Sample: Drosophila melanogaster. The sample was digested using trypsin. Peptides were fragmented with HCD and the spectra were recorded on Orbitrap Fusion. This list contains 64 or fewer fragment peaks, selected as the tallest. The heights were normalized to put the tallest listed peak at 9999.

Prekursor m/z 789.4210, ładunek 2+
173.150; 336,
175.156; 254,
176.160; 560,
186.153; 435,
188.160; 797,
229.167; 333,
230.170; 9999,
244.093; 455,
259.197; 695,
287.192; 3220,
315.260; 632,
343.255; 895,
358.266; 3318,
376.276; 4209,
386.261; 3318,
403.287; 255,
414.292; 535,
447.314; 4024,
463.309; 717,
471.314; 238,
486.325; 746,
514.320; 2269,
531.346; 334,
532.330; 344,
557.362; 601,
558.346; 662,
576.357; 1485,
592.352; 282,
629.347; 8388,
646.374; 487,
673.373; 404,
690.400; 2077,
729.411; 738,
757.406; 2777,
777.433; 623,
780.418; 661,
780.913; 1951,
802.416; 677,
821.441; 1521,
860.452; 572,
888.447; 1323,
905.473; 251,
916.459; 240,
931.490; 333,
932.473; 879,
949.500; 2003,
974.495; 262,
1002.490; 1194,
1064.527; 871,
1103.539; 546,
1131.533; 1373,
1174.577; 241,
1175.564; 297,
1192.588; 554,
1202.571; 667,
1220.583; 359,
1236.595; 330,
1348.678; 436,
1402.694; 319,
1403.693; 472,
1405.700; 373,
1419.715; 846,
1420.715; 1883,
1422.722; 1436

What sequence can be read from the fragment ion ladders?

The uncharged mass of the precursor at m/z 789.4210 (2+) is 1576.827 Da.

The y-ion series, read from the C-terminus, with a start of 19.018 (water plus a proton):
y1 376.276: +357.258 = K(+229.16)
y2 447.314: +71.038 = A
y3 576.357: +129.043 = E
y4 690.400: +114.043 = N
y5 821.441: +131.041 = M
y6 949.500: +128.059 = Q
y7 1064.527: +115.027 = D
y8 1192.588: +128.061 = Q
Remainder from the last y ion to MH+: 385.25 = tentatively R, or G + V, after taking off the terminal +229.16, order unknown

b ions in order from the N-terminus, measured from a proton (1.007):
b1 287.192: +286.185 = G with the terminal +229.16
b2 386.261: +99.069 = V
b3 514.320: +128.059 = Q
b4 629.347: +115.027 = D
b5 757.406: +128.059 = Q
b6 888.447: +131.041 = M
b7 1002.490: +114.043 = N
b8 1131.533: +129.043 = E
b9 1202.571: +71.038 = A
Gap from the last b ion to MH+ - H2O: 357.25 = K(+229.16)

Answer: the peptide is [+229.1629]-GVQDQMNEAK[+229.1629], with calculated mass 1576.828 Da.

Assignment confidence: near certain
Peak annotations:
y(1) +K[+229.1629] 376.276
y(2) +A 447.314
y(3) +E 576.357
y(4) +N 690.400
y(5) +M 821.441
y(6) +Q 949.500
y(7) +D 1064.527
y(8) +Q 1192.588
b(1) +[+229.1629]-G 287.192
b(2) +V 386.261
b(3) +Q 514.320
b(4) +D 629.347
b(5) +Q 757.406
b(6) +M 888.447
b(7) +N 1002.490
b(8) +E 1131.533
b(9) +A 1202.571
y(3)-H2O 558.346
y(4)-NH3 673.373
y(6)-H2O 931.490
y(6)-NH3 932.473
y(8)-H2O 1174.577
y(8)-NH3 1175.564
a(1) 259.197
a(2) 358.266
a(3) 486.325
a(5) 729.411
a(6) 860.452
a(7) 974.495
a(8) 1103.539
p-H2O^2 780.418
p-NH3^2 780.913
internal QD 244.093
tag ion 230.170
Apparently also in the isolation window: [+229.1629]-LAGSEDNAESK[+229.1629] (2+), giving b(2) 414.292, y(2) 463.309, b(3) 471.314, y(3) 592.352, y(5) 777.433, b(6) 802.416, b(7) 916.459, y(10) 1236.595